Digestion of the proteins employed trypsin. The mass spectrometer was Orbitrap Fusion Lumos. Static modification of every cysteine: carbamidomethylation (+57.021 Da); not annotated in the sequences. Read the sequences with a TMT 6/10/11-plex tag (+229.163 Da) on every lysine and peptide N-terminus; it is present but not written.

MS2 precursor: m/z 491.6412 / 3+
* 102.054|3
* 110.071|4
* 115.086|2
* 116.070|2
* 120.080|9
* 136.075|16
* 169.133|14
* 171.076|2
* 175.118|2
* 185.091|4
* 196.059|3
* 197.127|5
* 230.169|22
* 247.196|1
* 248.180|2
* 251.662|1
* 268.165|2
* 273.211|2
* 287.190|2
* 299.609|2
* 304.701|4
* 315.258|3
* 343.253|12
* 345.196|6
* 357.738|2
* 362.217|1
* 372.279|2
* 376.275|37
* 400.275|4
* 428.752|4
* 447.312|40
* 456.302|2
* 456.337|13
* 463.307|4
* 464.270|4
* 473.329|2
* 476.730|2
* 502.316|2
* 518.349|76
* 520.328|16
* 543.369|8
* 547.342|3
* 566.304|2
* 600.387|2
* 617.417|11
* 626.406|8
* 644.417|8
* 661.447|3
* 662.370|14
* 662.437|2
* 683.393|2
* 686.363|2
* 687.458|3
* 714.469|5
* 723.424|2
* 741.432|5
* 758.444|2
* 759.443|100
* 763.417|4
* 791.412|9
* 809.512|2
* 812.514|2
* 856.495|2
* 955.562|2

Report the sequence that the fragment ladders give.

The precursor's neutral mass is 1471.902 Da, given m/z 491.6412 and charge 3+.

y ladder, read from the C-terminal end, beginning with water plus a proton (19.018):
y1 376.275: +357.257 = K(+229.16)
y2 447.312: +71.037 = A
y3 518.349: +71.037 = A
y4 617.417: +99.068 = V
y5 714.469: +97.052 = P
Last y ion to MH+: 758.44 = unidentified residues

From the N-terminus, the b series, with one proton (1.007) as its origin:
b1 343.253: +342.246 = L/I with the terminal +229.16
b2 456.337: +113.084 = L/I
b3 543.369: +87.032 = S
b4 644.417: +101.048 = T
b5 759.443: +115.026 = D
b6 856.495: +97.052 = P
b7 955.562: +99.067 = V
From the last b ion to the whole peptide (MH+ - H2O): 499.34 = unidentified residues

The peptide comes out as LLSTDPVAAK, calculated mass 1471.902 Da. Telling L from I takes more than these masses.

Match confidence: firm, 99%
Peak labels:
| m/z | ion |
|---|---|
| 759.44 | b5 |
| 518.35 | y3 |
| 447.31 | y2 |
| 376.28 | y1 |
| 230.17 | intact tag |
| 169.13 | internal-PV-CO |
| 456.34 | b2 |
| 343.25 | b1 |
| 617.42 | y4 |
| 644.42 | b4 |
| 543.37 | b3 |
| 626.41 | b4-H2O |
| 741.43 | b5-H2O |
| 197.13 | internal-PV |
| 714.47 | y5 |
| 315.26 | a1 |
| 357.74 | y5++ |
| 856.50 | b6 |
| 268.17 | internal-PVA |
| 600.39 | y4-NH3 |
| 955.56 | b7 |